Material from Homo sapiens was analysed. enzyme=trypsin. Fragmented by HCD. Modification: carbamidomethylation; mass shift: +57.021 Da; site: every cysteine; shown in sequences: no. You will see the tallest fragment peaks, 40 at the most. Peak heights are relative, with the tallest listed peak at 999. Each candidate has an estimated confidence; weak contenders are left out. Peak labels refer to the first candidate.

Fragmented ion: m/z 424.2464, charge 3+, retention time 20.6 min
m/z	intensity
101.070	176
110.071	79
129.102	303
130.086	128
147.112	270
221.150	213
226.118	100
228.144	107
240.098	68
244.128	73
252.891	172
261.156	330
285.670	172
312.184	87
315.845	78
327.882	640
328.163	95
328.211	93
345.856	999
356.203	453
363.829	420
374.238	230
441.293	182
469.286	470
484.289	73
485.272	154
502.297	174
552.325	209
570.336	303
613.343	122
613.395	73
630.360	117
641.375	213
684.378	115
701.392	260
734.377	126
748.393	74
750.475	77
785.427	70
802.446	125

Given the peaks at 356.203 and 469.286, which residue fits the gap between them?
Gap of 113.083 observed, consistent with residue mass 113.084 for leucine or isoleucine (L/I).

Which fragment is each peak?
147.112 y(1) +K | 261.156 y(2) +N | 374.238 y(3) +I | 502.297 y(4) +Q | 630.360 y(5) +Q | 701.392 y(6) +A | 802.446 y(7) +T | 228.144 b(2) +AR | 356.203 b(3) +Q | 469.286 b(4) +I | 570.336 b(5) +T | 285.670 b(5)++ | 641.375 b(6) +A | 129.102 y(1)-H2O | 130.086 y(1)-NH3 | 244.128 y(2)-NH3 | 484.289 y(4)-H2O | 485.272 y(4)-NH3 | 552.325 b(5)-H2O | 312.184 b(6)-H2O++ | 328.211 a(3) | 441.293 a(4) | 328.163 internal-AQQ | 101.070 Imm-Q

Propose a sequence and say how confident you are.
ARQITAQQINK [confident, 99%]

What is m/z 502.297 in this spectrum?
The annotation at m/z 502.297 is y(4), which stands for the last 4 residues (QINK), charge 1+.